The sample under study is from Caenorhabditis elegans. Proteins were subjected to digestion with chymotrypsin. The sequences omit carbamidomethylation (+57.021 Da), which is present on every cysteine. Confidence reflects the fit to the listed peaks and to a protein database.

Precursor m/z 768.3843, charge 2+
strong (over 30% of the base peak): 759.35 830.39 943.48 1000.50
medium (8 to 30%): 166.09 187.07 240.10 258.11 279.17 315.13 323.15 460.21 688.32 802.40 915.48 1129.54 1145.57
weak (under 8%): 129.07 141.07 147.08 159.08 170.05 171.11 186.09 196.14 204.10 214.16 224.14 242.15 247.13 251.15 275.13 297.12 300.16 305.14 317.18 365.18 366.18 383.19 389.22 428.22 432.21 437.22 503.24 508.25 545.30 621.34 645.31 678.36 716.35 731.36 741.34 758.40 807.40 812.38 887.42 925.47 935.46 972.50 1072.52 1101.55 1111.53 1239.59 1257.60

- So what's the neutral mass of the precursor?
  The value is 1534.754 Da, the product of (m/z − 1.00728) and 2.

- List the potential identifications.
  NAHHLDAALGEQLF 99%

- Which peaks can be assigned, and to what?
  159.08: int(DA-CO)
166.09: y1
171.11: int(LG)
186.09: b2
187.07: int(DA)
214.16: int(QL-CO)
240.10: int(EQ-H2O)
242.15: int(QL)
247.13: int(HH-CO)
251.15: int(HL)
258.11: int(EQ)
275.13: int(HH)
279.17: y2
297.12: int(GEQ-H2O)
300.16: int(LDA)
305.14: b3-H2O
315.13: int(GEQ)
323.15: b3
366.18: int(HLD)
389.22: y3-H2O
428.22: int(LGEQ)
432.21: a4
437.22: int(HLDA)
460.21: b4
503.24: int(HHLD)
688.32: b6
731.36: a7
741.34: b7-H2O
759.35: b7
802.40: a8
812.38: b8-H2O
830.39: b8
915.48: a9
925.47: b9-H2O
943.48: b9
972.50: a10
1000.50: b10
1101.55: a11
1111.53: b11-H2O
1129.54: b11
1239.59: b12-H2O
1257.60: b12

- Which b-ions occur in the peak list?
  b2, b3, b4, b6, b7, b8, b9, b10, b11 and b12.

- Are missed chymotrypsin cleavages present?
  The number of missed sites is 3: after L5, L9 and L13.